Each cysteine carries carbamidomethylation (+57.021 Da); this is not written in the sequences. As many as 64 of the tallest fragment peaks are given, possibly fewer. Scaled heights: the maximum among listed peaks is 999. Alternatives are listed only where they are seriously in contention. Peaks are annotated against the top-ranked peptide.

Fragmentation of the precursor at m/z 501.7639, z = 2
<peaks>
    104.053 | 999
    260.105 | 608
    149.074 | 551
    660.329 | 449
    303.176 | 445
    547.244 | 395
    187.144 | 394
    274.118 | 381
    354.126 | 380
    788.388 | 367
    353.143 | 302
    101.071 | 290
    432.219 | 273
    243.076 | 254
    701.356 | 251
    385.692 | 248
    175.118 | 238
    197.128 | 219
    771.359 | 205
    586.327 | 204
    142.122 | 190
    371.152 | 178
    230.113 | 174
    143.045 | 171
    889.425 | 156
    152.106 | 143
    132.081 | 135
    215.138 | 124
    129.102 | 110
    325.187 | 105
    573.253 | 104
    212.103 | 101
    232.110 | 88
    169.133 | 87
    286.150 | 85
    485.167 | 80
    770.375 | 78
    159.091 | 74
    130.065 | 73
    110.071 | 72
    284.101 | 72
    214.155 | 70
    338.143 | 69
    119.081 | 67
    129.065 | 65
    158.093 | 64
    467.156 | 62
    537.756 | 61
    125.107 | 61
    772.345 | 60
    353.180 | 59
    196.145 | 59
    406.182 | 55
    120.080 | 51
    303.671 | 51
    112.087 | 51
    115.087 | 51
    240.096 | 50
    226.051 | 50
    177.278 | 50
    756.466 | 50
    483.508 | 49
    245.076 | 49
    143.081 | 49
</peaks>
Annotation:
mz,ion
101.071,imm. Q
112.087,imm. R-NH3
158.093,y1-NH3
175.118,y1
187.144,a2
197.128,b2-H2O
215.138,b2
286.150,y2-NH3
303.176,y2
325.187,b3-H2O
385.692,y6-H2O^2
432.219,y3
547.244,y4
660.329,y5
770.375,y6-H2O
771.359,y6-NH3
788.388,y6
889.425,y7
Peptide call: LTQLDEQR (confident)
PTMs: none; Error: -0.9 ppm; Explained intensity: 38%; Bond coverage: 7 of 7; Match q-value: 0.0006; Neutral mass: 1001.513 Da; Order not shown by the fragments: none

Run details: Cleaved with trypsin. These are HCD spectra acquired on Q Exactive.